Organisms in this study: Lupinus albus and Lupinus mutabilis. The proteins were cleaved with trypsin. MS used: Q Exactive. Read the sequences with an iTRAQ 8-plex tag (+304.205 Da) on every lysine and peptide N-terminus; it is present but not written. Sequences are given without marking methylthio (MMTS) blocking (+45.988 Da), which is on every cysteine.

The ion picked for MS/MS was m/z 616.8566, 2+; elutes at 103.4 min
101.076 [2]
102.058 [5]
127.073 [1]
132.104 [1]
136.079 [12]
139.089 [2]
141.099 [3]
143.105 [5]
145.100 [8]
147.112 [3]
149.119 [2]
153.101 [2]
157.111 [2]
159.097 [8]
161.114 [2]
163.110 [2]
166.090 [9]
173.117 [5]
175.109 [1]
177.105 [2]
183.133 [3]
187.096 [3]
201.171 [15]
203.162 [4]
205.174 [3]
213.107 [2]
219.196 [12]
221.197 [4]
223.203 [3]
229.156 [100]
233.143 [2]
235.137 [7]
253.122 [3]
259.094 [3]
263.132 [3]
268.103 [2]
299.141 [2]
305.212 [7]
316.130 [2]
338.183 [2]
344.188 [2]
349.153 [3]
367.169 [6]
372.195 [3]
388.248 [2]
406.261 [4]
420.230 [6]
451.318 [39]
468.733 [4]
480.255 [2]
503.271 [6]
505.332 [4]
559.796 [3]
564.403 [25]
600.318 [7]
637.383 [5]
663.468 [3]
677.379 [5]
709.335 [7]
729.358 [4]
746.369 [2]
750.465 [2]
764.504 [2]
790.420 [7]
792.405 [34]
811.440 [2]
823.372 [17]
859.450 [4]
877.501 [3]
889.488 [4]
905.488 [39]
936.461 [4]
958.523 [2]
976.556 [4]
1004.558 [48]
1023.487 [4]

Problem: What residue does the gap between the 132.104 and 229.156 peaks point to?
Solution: The observed gap, 97.052, agrees with the residue mass of proline (P), 97.053.

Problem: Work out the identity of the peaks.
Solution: y1 (132.104), y2 (229.156), b1 (406.261), b2 (505.332), b4 (677.379), b5 (792.405), b6 (905.488), b7 (1004.558), a6 (877.501), tag ion (305.212)

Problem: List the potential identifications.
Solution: TVGDDIVPL
Match probability: 99%

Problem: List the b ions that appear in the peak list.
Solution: b1, b2, b4, b5, b6 and b7.